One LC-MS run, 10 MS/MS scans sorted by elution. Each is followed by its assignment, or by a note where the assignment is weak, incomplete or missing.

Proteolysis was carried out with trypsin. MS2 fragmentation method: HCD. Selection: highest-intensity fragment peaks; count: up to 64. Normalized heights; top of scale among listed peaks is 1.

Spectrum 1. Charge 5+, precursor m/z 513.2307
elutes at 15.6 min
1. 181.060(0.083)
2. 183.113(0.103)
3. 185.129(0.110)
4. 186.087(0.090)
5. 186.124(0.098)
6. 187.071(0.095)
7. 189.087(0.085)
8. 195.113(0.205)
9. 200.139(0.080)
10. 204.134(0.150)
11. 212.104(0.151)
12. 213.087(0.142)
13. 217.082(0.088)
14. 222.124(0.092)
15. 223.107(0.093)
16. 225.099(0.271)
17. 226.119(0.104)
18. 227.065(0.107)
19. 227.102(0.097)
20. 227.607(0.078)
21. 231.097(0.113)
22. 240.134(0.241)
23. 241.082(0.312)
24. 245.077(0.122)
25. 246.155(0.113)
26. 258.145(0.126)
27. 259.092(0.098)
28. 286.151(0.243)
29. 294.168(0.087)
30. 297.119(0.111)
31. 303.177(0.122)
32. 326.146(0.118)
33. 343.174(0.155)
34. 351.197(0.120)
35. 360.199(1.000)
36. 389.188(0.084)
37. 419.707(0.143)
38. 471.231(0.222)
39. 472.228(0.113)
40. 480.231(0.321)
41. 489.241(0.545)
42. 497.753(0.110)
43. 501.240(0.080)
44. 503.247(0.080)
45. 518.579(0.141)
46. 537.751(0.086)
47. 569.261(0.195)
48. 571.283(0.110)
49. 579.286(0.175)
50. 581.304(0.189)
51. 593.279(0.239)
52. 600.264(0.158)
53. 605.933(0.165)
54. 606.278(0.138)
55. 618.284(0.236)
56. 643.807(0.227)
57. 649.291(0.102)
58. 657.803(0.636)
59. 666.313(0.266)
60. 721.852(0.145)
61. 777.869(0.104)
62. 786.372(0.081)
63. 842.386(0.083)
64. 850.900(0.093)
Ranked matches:
#1 RHGEW[Oxidation]RPSYEKEEDEEEGQR	moderate
Annotation:
* 186.087 = internal-GQ
* 187.071 = internal-GE
* 217.082 = internal-ED-CO
* 227.065 = internal-ED-H2O
* 231.097 = internal-EE-CO
* 240.134 = internal-EK-H2O
* 241.082 = internal-EE-H2O
* 245.077 = internal-ED
* 258.145 = internal-EK
* 259.092 = internal-EE
* 286.151 = y2-NH3
* 294.168 = b2
* 303.177 = y2
* 343.174 = y3-NH3
* 360.199 = y3
* 419.707 = b6++
* 471.231 = y4-H2O
* 480.231 = b4
* 489.241 = y4
* 593.279 = b9++
* 618.284 = y5
* 649.291 = b10-NH3++
* 657.803 = b10++
* 721.852 = b11++
* 786.372 = b12++
* 842.386 = b13-NH3++
* 850.900 = b13++

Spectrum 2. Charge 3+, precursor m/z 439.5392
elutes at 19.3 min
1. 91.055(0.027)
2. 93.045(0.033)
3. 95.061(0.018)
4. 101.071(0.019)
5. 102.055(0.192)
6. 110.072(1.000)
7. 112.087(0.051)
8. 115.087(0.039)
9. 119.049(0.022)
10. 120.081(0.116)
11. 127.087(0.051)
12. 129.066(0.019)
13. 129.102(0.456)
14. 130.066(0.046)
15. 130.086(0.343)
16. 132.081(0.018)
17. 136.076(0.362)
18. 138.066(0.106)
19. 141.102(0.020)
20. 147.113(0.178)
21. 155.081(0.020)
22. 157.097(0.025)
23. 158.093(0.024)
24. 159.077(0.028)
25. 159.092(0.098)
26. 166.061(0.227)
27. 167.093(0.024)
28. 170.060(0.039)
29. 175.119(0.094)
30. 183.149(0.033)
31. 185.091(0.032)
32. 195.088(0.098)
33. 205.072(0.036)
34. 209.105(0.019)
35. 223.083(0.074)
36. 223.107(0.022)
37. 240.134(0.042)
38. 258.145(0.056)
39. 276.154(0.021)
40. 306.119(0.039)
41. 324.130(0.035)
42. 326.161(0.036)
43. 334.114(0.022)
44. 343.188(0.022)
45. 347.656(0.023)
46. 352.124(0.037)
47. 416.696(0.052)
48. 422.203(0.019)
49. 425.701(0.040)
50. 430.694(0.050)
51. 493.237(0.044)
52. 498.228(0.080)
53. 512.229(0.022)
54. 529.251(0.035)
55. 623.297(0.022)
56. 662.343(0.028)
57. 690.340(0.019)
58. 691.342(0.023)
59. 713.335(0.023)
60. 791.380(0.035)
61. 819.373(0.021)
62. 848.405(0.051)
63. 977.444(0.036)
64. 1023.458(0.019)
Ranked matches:
#1 [Formyl]-HGEWRPSYEK	high
Monoisotopic mass: 1315.5945 Da | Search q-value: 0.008 | Residues the ladder does not order: W4-R5, P6-Y8
Annotation:
* 102.055 = imm(E)
* 110.072 = imm(H)
* 112.087 = imm(R-NH3)
* 129.102 = y1-H2O
* 130.066 = y2-NH3++
* 130.086 = y1-NH3
* 136.076 = imm(Y)
* 138.066 = a1
* 147.113 = y1
* 157.097 = internal-PS-CO
* 159.092 = imm(W)
* 166.061 = b1
* 185.091 = internal-PS
* 195.088 = a2
* 205.072 = b2-H2O
* 223.083 = b2
* 258.145 = y2-H2O
* 276.154 = y2
* 324.130 = a3
* 334.114 = b3-H2O
* 343.188 = internal-WR
* 347.656 = b5++
* 352.124 = b3
* 430.694 = b7-H2O++
* 512.229 = b8-H2O++
* 529.251 = internal-GEWR
* 623.297 = y5

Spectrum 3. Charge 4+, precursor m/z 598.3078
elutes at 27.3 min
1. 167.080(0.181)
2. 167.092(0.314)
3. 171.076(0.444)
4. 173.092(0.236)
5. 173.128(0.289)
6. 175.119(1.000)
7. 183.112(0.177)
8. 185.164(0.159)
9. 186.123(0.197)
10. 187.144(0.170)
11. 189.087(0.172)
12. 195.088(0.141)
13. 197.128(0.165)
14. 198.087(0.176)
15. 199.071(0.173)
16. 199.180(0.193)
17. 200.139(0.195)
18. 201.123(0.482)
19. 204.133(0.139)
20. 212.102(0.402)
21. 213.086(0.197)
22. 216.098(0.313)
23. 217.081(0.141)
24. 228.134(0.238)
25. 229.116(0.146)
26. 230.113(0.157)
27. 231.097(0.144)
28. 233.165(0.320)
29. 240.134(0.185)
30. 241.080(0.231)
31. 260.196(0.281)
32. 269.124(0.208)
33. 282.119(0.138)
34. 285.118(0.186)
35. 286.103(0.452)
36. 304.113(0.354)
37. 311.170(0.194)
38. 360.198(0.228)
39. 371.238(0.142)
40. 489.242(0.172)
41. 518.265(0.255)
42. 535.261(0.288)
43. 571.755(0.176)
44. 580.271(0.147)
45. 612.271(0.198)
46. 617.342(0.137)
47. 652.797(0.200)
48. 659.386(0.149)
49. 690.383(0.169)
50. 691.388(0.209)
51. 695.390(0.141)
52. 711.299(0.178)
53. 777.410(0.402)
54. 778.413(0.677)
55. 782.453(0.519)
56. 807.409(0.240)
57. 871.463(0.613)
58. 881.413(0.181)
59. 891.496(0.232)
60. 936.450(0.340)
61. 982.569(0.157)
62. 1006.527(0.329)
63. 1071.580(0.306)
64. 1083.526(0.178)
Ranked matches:
#1 [Carbamidomethyl]-ATQSHELGPNVQSLPDRNEIK	very low
Annotation:
* 212.102 = b2-H2O
* 230.113 = b2
* 260.196 = y2
* 659.386 = y5
* 711.299 = b6
* 871.463 = y7
* 881.413 = b8
* 1071.580 = y9

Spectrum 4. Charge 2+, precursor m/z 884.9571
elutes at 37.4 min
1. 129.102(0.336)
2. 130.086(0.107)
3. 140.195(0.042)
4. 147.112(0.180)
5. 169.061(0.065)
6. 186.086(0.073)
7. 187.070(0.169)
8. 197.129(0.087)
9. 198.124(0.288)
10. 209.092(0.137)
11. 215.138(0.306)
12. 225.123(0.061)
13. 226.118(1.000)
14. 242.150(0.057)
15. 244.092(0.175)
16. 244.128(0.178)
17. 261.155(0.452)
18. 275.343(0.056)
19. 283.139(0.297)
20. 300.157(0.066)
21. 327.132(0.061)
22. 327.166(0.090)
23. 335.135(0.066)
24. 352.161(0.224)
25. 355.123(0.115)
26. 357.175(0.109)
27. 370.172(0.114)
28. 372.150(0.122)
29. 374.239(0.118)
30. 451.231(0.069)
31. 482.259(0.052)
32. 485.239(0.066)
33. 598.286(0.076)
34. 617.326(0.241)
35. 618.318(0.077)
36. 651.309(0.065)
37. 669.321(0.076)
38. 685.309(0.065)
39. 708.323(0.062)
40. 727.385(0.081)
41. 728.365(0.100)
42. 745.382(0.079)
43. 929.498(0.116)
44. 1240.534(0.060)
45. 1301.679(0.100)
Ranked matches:
#1 ELPQGSVEALQGGEINK	high
Monoisotopic mass: 1767.9003 Da | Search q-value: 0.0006 | Residues the ladder does not order: E1-Q4, G5-E8, A9-L10, G12-E14
Annotation:
* 129.102 = y1-H2O
* 130.086 = y1-NH3
* 147.112 = y1
* 215.138 = a2
* 225.123 = b2-H2O
* 244.092 = internal-GGE
* 244.128 = y2-NH3
* 261.155 = y2
* 283.139 = internal-PQG
* 300.157 = internal-VEA
* 357.175 = internal-EIN
* 370.172 = internal-PQGS
* 372.150 = internal-QGGE
* 374.239 = y3
* 617.326 = y6
* 727.385 = y7-H2O
* 728.365 = y7-NH3
* 745.382 = y7
* 929.498 = y9
* 1301.679 = y13

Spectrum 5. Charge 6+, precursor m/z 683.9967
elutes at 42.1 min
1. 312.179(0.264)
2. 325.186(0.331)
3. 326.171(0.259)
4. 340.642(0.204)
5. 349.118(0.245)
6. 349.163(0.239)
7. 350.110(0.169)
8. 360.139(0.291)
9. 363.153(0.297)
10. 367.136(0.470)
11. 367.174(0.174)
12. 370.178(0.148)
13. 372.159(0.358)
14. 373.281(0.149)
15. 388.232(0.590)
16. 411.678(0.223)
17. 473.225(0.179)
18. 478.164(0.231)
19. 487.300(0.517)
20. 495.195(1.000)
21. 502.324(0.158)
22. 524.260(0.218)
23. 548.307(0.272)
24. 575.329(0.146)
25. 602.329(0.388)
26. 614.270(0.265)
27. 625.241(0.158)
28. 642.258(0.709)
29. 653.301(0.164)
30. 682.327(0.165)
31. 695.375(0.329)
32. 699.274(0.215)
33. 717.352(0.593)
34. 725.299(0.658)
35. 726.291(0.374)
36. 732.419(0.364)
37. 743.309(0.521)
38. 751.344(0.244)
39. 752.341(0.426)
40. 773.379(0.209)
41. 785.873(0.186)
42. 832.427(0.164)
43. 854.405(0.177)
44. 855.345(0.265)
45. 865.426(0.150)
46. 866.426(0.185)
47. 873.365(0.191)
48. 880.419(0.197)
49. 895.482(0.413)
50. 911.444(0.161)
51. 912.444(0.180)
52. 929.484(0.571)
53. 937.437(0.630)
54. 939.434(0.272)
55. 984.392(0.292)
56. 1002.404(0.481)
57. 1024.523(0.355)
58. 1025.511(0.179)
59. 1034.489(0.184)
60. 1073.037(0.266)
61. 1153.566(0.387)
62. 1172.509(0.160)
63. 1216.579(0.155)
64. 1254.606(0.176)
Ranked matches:
#1 NHDQFTPVFNTSAQTQHPNIIHHDQNFPHFSNVTK isolated at M+1	high
Monoisotopic mass: 4096.9317 Da | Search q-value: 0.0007 | Residues the ladder does not order: N1-D3, P7-V8, F9-H17, N19-I21, D24-F27, S31-K35
Annotation:
* 325.186 = internal-PNI
* 349.163 = internal-HPN
* 350.110 = b3-NH3
* 363.153 = b6-H2O++
* 367.136 = b3
* 367.174 = internal-TQH
* 372.159 = b6++
* 411.678 = b7-H2O++
* 478.164 = b4-NH3
* 495.195 = b4
* 524.260 = y13+++
* 548.307 = y5
* 575.329 = internal-PNIIH
* 614.270 = a5
* 625.241 = b5-NH3
* 642.258 = b5
* 682.327 = internal-PHFSNV
* 695.375 = y6
* 717.352 = y12++
* 725.299 = b6-H2O
* 726.291 = b6-NH3
* 743.309 = b6
* 785.873 = y13++
* 832.427 = y7
* 854.405 = y14++
* 912.444 = y8-NH3
* 929.484 = y8
* 939.434 = b8
* 1024.523 = y17++
* 1073.037 = y18++

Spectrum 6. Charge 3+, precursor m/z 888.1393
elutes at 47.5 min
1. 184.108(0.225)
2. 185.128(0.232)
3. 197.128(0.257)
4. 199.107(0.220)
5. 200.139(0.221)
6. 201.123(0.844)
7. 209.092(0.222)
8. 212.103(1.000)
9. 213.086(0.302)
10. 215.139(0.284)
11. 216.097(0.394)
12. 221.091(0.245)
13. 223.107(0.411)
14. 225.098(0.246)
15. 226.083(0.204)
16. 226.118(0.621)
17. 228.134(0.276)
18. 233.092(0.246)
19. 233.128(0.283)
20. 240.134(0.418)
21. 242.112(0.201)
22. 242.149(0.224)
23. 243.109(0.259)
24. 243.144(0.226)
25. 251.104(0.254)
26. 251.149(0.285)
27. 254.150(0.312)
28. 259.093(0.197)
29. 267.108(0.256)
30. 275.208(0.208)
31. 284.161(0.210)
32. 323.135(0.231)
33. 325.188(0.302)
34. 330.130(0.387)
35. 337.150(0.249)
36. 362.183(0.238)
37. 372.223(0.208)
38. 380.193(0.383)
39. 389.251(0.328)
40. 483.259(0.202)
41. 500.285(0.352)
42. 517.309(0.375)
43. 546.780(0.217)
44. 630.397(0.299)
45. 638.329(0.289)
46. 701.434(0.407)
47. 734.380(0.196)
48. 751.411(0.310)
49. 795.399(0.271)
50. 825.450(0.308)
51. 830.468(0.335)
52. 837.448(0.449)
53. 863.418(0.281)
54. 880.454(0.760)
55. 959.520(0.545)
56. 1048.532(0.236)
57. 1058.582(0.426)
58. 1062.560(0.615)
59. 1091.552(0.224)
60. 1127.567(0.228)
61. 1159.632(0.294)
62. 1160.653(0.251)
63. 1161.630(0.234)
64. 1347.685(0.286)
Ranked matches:
#1 ISK[Carbamyl]EHLEPNLEGLTVEEAIQNKK	high
Monoisotopic mass: 2661.3974 Da | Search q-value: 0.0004 | Residues the ladder does not order: I1-S2, E4-H5, P8-N9, L10-L13
Annotation:
* 201.123 = b2
* 275.208 = y2
* 325.188 = internal-PNL
* 330.130 = internal-EEA
* 362.183 = internal-EHL-H2O
* 372.223 = b3
* 380.193 = internal-EHL
* 389.251 = y3
* 483.259 = b4-H2O
* 500.285 = y4-NH3
* 517.309 = y4
* 630.397 = y5
* 638.329 = b5
* 701.434 = y6
* 734.380 = b6-NH3
* 751.411 = b6
* 830.468 = y7
* 863.418 = b7-NH3
* 880.454 = b7
* 959.520 = y8
* 1058.582 = y9
* 1091.552 = b9
* 1159.632 = y10

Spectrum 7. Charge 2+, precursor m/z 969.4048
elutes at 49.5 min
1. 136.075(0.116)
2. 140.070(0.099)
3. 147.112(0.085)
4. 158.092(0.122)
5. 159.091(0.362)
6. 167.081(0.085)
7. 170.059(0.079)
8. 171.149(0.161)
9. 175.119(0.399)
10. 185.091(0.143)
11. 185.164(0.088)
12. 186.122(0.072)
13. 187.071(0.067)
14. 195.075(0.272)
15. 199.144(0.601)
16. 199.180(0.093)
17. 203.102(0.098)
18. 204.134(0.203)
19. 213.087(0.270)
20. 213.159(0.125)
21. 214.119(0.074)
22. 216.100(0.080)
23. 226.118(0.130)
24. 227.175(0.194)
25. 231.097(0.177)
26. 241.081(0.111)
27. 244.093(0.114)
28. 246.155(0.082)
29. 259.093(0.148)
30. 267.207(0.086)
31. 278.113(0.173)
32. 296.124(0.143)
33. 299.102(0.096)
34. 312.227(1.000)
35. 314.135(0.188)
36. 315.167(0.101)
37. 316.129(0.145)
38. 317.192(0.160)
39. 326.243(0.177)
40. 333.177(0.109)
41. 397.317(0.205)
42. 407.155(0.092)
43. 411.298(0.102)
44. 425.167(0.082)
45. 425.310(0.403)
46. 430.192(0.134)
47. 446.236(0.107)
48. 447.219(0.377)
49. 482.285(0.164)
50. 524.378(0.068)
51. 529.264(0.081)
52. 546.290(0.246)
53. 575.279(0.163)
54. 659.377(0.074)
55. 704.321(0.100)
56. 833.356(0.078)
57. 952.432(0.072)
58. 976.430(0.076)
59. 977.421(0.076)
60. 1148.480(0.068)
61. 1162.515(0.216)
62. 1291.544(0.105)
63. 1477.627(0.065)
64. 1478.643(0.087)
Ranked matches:
#1 ETTEWEWE[Methyl]EEEEAAR	moderate
#2 ETTEWEWEE[Methyl]EEEAAR	very low
Localization is not certain.
Annotation (first sequence):
* 158.092 = y1-NH3
* 159.091 = imm(W)
* 175.119 = y1
* 203.102 = a2
* 213.087 = b2-H2O
* 231.097 = b2
* 246.155 = y2
* 314.135 = b3-H2O
* 317.192 = y3
* 446.236 = y4
* 575.279 = y5
* 704.321 = y6
* 833.356 = y7
* 976.430 = y8
* 1162.515 = y9
* 1291.544 = y10
* 1477.627 = y11
* 1478.643 = y11 13C

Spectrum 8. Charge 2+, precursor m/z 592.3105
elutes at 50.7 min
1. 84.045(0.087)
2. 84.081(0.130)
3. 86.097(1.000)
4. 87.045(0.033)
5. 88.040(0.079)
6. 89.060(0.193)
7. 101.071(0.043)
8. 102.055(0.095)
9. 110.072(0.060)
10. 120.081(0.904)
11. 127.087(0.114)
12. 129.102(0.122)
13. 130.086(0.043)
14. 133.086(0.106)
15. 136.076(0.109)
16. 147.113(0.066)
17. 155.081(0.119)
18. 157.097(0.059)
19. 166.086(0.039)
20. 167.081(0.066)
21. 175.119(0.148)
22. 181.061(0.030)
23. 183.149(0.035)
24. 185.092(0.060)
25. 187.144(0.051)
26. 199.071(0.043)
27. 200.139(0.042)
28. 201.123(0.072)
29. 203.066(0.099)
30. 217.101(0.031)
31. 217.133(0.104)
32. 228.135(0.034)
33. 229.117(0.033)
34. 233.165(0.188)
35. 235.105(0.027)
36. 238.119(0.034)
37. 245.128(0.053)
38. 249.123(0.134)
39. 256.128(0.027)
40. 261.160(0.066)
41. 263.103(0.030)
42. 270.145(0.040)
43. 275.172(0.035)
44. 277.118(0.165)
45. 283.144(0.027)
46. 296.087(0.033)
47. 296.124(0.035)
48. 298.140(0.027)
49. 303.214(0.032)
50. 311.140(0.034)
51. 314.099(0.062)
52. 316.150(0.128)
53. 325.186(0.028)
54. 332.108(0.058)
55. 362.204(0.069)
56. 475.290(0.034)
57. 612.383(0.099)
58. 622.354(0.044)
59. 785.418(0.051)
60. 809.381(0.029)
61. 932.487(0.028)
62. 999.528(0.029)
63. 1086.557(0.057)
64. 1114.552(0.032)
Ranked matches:
#1 PGPFYFISGAK	very high
Monoisotopic mass: 1182.6073 Da | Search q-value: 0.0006 | Residues the ladder does not order: G9-A10
Annotation:
* 84.081 = imm(K-NH3)
* 86.097 = imm(L/I)
* 120.081 = imm(F)
* 127.087 = a2
* 129.102 = y1-H2O
* 130.086 = y1-NH3
* 136.076 = imm(Y)
* 147.113 = y1
* 155.081 = b2
* 200.139 = y2-H2O
* 201.123 = y2-NH3
* 217.133 = internal-PF-CO
* 233.165 = internal-FI-CO
* 245.128 = internal-PF
* 261.160 = internal-FI
* 275.172 = y3
* 283.144 = internal-FY-CO
* 311.140 = internal-FY
* 362.204 = y4
* 475.290 = y5
* 622.354 = y6
* 785.418 = y7
* 932.487 = y8
* 1086.557 = y10

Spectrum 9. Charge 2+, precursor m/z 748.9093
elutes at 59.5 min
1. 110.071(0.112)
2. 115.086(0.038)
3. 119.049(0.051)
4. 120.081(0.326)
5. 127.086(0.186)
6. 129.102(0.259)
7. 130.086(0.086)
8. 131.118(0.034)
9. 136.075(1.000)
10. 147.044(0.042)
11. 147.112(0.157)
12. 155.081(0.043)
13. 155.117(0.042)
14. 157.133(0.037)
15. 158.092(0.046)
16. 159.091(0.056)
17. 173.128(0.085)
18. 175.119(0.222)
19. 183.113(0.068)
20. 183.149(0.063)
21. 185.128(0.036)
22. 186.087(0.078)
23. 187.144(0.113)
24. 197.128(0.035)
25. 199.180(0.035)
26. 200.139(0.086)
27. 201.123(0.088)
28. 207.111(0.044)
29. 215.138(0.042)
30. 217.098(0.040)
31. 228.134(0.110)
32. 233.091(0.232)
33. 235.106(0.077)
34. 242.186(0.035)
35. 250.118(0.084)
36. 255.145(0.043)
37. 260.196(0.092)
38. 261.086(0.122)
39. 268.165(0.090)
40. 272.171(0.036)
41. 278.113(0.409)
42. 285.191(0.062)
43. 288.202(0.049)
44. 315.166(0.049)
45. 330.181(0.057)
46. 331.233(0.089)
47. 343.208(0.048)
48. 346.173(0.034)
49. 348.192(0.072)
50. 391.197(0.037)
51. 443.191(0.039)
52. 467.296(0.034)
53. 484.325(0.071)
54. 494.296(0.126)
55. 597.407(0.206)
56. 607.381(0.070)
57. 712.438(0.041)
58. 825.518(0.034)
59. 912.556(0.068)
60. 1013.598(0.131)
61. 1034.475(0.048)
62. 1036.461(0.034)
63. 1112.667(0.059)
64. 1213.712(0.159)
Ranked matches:
#1 YNLNANSIIYALK	low
#2 YNLNANSILYALK	low
The I/L forms fit the peaks equally well.
Annotation (first sequence):
* 129.102 = y1-H2O
* 130.086 = y1-NH3
* 136.075 = imm(Y)
* 147.112 = y1
* 242.186 = y2-H2O
* 250.118 = a2
* 260.196 = y2
* 261.086 = b2-NH3
* 278.113 = b2
* 315.166 = internal-NSI
* 331.233 = y3
* 348.192 = internal-IYA
* 391.197 = b3
* 494.296 = y4
* 607.381 = y5

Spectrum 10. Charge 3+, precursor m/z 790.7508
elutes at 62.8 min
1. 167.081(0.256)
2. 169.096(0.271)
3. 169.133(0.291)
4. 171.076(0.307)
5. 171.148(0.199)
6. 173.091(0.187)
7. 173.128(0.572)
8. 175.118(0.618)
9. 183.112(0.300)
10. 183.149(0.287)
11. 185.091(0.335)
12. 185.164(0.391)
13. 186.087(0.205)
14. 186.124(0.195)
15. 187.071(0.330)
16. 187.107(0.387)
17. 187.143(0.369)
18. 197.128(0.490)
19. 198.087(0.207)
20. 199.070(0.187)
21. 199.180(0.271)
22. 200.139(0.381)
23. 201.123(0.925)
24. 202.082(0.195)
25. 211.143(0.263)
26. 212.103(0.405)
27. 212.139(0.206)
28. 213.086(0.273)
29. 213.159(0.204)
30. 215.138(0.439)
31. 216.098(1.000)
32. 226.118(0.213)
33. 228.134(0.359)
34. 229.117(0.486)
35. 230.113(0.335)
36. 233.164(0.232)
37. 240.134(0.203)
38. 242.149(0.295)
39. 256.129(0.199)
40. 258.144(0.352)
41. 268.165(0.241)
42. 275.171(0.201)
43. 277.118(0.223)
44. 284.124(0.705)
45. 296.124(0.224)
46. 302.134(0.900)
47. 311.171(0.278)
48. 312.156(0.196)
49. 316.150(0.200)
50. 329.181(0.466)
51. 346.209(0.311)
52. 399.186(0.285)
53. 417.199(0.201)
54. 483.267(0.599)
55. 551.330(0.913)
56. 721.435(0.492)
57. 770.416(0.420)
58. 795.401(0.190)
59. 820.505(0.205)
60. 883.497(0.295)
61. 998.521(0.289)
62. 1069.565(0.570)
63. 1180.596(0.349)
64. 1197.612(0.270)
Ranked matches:
#1 VSDLTSQITNLQADISSLHAQK isolated at M+1	high
Monoisotopic mass: 2368.2234 Da | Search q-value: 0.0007 | Residues the ladder does not order: V1-S2, L4-L11, S16-L18, Q21-K22
Annotation:
* 169.096 = b2-H2O
* 187.107 = b2
* 258.144 = y2-NH3
* 275.171 = y2
* 284.124 = b3-H2O
* 302.134 = b3
* 316.150 = internal-SDL
* 329.181 = y3-NH3
* 346.209 = y3
* 417.199 = internal-SDLT
* 483.267 = y4
* 770.416 = y7
* 883.497 = y8
* 998.521 = y9
* 1069.565 = y10
* 1180.596 = y11-NH3
* 1197.612 = y11